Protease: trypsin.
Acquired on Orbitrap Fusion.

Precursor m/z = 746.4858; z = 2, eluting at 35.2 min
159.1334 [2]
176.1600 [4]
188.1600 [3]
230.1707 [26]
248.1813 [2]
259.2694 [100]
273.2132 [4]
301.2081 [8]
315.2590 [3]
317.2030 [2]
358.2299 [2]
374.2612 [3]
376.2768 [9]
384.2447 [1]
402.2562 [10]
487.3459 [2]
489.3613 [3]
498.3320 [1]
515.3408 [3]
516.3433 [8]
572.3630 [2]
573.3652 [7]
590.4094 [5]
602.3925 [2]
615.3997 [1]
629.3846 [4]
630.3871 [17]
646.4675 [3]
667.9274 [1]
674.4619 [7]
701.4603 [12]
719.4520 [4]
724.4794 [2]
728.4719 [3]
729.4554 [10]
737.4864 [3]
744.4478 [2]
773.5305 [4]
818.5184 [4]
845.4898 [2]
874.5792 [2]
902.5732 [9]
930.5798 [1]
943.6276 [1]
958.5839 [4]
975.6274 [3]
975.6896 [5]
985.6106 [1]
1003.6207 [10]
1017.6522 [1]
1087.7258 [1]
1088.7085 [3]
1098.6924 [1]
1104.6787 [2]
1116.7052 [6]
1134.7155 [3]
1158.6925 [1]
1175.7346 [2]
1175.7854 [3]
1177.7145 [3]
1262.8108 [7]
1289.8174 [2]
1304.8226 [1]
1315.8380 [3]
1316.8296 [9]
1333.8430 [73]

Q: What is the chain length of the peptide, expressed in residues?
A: Residues: 7.

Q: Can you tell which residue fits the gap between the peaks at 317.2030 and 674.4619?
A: Gap of 357.2589 observed, consistent with residue mass 357.2579 for lysine (K) with a TMT 6/10/11-plex tag.

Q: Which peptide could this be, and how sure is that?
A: [+229.1629]-SK[+229.1629]VETIK[+229.1629]
How sure: 99%

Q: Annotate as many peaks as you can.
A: 230.1707 [whole tag], 317.2030 [b1], 376.2768 [y1], 489.3613 [y2], 590.4094 [y3], 646.4675 [a2], 674.4619 [b2], 719.4520 [y4], 737.4864 [precursor-H2O^2+], 773.5305 [b3], 818.5184 [y5], 874.5792 [a4], 902.5732 [b4], 975.6274 [a5], 985.6106 [b5-H2O], 1003.6207 [b5], 1088.7085 [a6], 1098.6924 [b6-H2O], 1116.7052 [b6], 1175.7854 [y6]

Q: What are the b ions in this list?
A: b1, b2, b3, b4, b5 and b6.

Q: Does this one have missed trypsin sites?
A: n = 1; after K2.